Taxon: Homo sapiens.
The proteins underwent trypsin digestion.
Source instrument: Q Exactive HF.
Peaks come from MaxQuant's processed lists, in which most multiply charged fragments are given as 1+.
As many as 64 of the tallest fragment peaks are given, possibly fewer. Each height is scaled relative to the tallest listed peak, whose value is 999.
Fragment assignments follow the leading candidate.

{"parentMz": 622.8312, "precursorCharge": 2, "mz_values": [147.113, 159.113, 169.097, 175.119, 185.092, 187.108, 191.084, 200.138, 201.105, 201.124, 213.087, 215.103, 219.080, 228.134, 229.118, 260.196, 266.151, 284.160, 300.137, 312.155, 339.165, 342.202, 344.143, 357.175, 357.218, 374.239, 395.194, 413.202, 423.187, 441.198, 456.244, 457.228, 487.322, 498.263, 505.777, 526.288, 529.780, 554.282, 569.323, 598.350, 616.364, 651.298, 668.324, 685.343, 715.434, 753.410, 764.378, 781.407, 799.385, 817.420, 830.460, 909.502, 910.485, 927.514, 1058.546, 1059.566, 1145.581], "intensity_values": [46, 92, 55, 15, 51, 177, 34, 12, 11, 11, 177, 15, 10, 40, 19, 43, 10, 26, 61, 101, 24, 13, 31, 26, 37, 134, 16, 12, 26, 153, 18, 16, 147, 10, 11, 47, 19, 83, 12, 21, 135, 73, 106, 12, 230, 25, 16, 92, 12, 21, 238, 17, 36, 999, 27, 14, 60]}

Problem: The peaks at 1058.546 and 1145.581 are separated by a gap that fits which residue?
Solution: The gap comes to 87.035. The residue that fits is serine (S), residue mass 87.032.

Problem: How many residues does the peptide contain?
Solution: A total of 11 residues.

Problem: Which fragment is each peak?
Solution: y1 147.113; a2 159.113; b2-H2O 169.097; internal PD-CO 185.092; b2 187.108; internal SM-CO 191.084; internal LN-CO 200.138; internal VE-CO 201.124; internal PD 213.087; internal DV 215.103; internal SM 219.080; internal LN 228.134; internal VE 229.118; y2 260.196; b3-H2O 300.137; internal PDV 312.155; internal ELN-H2O 339.165; internal VEL 342.202; internal DVE 344.143; internal ELN 357.175; y3 374.239; internal PDVE 441.198; internal VELN 456.244; internal DVEL 457.228; y4 487.322; y9++ 529.780; internal PDVEL 554.282; y5-H2O 598.350; y5 616.364; internal PDVELN 668.324; y6 715.434; y7 830.460; y8-H2O 909.502; y8-NH3 910.485; y8 927.514; y9 1058.546; y10 1145.581

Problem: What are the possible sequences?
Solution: VSMPDVELNLK, 99%

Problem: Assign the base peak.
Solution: m/z 927.514 is due to y8, that is, the last 8 residues (PDVELNLK), charge 1+.

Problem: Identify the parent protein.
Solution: Neuroblast differentiation-associated protein AHNAK (AHNAK, Q09666), residues 3415 to 3425.

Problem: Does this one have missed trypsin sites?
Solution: The peptide contains none.

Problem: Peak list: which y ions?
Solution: y1, y2, y3, y4, y5, y6, y7, y8, y9 and y10.